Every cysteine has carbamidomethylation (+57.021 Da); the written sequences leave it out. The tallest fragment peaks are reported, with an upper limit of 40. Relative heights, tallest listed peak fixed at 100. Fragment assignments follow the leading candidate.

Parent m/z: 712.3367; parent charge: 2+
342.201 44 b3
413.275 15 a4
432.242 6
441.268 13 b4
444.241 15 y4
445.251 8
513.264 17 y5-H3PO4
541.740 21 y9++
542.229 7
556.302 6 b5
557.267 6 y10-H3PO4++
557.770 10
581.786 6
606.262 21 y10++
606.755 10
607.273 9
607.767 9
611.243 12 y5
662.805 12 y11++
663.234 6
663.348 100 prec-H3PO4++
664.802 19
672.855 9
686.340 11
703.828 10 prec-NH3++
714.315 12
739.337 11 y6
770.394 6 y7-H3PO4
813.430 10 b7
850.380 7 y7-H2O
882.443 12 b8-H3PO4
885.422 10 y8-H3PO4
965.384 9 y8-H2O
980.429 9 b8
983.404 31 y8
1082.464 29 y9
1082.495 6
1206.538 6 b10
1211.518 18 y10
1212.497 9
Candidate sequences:
1) VLEVDEKS(ph)PEAK (0.99)
Theoretical neutral mass: 1422.6643 Da | Precursor error: -3.9 ppm | Bonds covered: 9 of 11 | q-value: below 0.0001 | Neutral mass: 1422.659 Da | Residues the ladder does not order: P9-E10, A11-K12

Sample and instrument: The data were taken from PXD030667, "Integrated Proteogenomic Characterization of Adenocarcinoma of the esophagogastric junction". Species: Homo sapiens. The proteins underwent trypsin digestion. Acquired on autoflex.